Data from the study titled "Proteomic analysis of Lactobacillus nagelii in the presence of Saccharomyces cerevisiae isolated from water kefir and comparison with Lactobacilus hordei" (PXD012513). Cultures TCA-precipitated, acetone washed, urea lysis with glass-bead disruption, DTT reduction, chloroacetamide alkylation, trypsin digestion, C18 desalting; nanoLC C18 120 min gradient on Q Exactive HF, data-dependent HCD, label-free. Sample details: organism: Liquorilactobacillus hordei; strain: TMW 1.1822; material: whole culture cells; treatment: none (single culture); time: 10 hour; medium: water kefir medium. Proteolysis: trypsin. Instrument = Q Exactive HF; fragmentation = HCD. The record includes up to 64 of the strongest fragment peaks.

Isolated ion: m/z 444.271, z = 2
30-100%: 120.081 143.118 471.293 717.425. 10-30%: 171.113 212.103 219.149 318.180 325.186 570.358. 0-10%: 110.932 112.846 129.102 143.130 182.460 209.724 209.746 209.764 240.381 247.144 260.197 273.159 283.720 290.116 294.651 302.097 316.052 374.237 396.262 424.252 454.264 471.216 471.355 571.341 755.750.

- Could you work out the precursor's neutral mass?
  The neutral mass is 886.527 Da, from (m/z − 1.00728) × 2.

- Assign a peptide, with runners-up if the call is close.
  {"GLFVPNIK": "secure, 99%"}

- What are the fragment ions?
  471.293 → y4
143.118 → a2
120.081 → imm F
717.425 → y6
219.149 → internal FV-CO
212.103 → internal PN
570.358 → y5
325.186 → internal PNI
171.113 → b2
318.180 → b3
247.144 → internal FV
454.264 → y4-NH3
260.197 → y2
129.102 → y1-H2O
374.237 → y3
424.252 → internal VPNI

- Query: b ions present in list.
  b2 and b3.

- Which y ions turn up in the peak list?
  y2, y3, y4, y5 and y6.